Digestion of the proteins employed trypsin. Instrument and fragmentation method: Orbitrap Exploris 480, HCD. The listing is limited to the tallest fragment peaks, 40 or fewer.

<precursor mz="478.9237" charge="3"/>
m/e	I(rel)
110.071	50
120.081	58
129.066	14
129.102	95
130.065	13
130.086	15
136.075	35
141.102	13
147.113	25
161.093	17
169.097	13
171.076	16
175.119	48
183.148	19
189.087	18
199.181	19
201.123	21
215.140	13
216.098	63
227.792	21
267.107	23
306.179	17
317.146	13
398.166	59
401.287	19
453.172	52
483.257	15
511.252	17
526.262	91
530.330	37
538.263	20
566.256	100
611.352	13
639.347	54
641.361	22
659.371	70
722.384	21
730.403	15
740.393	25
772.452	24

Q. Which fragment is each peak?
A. y1 +R (175.119) | y3 +LL (401.287) | y4 +E (530.330) | y5 +E (659.371) | y6 +L (772.452) | b2 +HE (267.107) | b4 +GE (453.172) | b5 +L (566.256) | y5-H2O (641.361) | a5 (538.263) | immonium H (110.071)

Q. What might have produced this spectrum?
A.
- HEGELPLEELLR, probability 0.99

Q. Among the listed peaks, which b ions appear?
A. b2, b4 and b5.

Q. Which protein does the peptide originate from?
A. Snf2-related CREBBP activator protein (Srcap, A0A087WQ44), residues 326 to 337 (shared; other genes: 1).